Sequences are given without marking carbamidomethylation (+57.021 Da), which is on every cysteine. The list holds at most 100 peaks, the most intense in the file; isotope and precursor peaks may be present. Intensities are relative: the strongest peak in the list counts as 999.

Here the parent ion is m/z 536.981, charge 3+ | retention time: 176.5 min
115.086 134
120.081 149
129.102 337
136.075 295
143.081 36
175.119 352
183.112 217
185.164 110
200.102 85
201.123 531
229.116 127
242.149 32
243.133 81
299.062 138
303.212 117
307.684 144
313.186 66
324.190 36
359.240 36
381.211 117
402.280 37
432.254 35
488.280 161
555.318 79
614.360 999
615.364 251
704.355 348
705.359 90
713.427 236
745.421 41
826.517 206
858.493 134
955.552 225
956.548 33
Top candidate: EVLGAALELVPDVKR
P(correct): 99%
Modified residues: none
Theoretical neutral mass: 1607.9247 Da
Intensity explained: 64%
Protein's organism: Pseudomonas putida
Residues the ladder does not order: E1-V2, L3-L7, P11-D12
What each peak is:
115.086 → internal AA-CO
143.081 → internal AA
175.119 → y1
200.102 → internal GAA
201.123 → a2
229.116 → b2
242.149 → internal LGA
243.133 → internal LE
303.212 → y2
307.684 → y5²⁺
313.186 → internal LGAA
324.190 → b3-H2O
381.211 → b4-H2O
402.280 → y3
614.360 → y5
615.364 → y5+i
713.427 → y6
826.517 → y7
955.552 → y8
956.548 → y8+i

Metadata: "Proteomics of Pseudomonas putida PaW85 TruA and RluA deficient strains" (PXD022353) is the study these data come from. The sample derives from Pseudomonas putida KT2440. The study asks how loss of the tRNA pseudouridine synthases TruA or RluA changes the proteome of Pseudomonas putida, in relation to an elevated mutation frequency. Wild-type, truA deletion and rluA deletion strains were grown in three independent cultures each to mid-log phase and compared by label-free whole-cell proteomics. Enzyme used for proteolysis: trypsin. Which instrument? LTQ Orbitrap XL.